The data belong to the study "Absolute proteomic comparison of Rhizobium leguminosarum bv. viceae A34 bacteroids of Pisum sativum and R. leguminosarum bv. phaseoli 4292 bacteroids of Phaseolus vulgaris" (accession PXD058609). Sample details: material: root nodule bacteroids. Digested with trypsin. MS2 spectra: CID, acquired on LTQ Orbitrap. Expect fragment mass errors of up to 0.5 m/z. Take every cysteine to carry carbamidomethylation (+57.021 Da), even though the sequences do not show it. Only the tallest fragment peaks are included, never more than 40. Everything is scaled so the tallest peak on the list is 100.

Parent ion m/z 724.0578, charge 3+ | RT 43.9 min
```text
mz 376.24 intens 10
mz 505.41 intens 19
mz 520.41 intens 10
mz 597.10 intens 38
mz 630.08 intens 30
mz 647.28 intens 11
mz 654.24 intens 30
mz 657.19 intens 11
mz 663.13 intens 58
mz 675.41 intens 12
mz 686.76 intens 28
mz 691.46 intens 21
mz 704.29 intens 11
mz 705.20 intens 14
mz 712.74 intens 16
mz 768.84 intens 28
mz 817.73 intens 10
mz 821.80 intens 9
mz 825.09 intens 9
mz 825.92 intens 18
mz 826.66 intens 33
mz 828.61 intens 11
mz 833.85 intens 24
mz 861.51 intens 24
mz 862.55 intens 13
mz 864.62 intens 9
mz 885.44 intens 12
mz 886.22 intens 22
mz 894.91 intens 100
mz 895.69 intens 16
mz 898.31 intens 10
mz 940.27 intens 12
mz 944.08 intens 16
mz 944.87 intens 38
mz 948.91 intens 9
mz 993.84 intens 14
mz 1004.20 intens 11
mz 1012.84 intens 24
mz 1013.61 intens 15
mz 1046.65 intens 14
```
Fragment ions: 376.24: y3 | 505.41: y4 | 520.41: b5 | 597.10: y16^3 | 630.08: y17^3 | 654.24: y12^2 | 663.13: y18^3 | 686.76: y19^3 | 691.46: y6 | 768.84: y14^2 | 825.92: y15^2 | 833.85: b16^2 | 861.51: y8 | 862.55: y8 13C | 864.62: b8 | 894.91: y16^2 | 898.31: b17^2 | 944.08: y17^2 | 948.91: b18^2 | 993.84: y18^2 | 1012.84: b19^2 | 1046.65: y10
Assignment: IAVVHDKTPYGQGLADETKK
ID confidence: 99%
Other possibilities: n/a
Share of listed intensity explained: 67% | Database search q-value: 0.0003